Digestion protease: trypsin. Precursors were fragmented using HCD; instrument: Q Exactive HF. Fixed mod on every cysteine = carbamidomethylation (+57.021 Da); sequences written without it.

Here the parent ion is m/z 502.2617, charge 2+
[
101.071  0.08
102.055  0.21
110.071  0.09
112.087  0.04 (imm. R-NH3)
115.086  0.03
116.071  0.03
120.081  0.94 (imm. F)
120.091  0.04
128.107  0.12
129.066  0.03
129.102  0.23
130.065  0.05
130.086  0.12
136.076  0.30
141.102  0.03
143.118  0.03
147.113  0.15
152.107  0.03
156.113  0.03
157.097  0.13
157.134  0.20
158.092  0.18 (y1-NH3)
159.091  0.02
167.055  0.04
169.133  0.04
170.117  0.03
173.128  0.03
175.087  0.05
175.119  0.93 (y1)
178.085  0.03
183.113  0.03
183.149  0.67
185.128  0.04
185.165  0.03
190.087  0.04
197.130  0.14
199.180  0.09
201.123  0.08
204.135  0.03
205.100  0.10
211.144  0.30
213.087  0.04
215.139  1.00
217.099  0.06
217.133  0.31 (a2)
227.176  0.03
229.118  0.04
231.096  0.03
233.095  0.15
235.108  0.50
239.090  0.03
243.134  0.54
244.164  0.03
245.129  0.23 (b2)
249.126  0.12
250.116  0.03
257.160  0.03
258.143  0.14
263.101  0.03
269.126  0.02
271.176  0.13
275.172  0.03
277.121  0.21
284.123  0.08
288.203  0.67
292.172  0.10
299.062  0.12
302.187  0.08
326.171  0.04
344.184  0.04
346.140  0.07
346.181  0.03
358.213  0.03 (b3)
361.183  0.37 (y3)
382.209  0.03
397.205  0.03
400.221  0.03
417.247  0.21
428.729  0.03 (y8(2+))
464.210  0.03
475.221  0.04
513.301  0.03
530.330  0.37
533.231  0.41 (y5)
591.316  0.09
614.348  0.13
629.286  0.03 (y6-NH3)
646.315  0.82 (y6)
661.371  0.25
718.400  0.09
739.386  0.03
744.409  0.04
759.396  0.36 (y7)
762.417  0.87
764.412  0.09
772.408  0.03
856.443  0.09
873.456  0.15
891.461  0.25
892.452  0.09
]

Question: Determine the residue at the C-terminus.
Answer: It is arginine (R).

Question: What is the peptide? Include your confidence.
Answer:
* FPIIGDADR	high
Further peaks fit a co-eluting peptide: LETMIEIR (2+), giving 243.134 = b2 | 288.203 = y2 | 344.184 = b3 | 417.247 = y3 | 475.221 = b4 | 530.330 = y4 | 661.371 = y5 | 762.417 = y6 | 891.461 = y7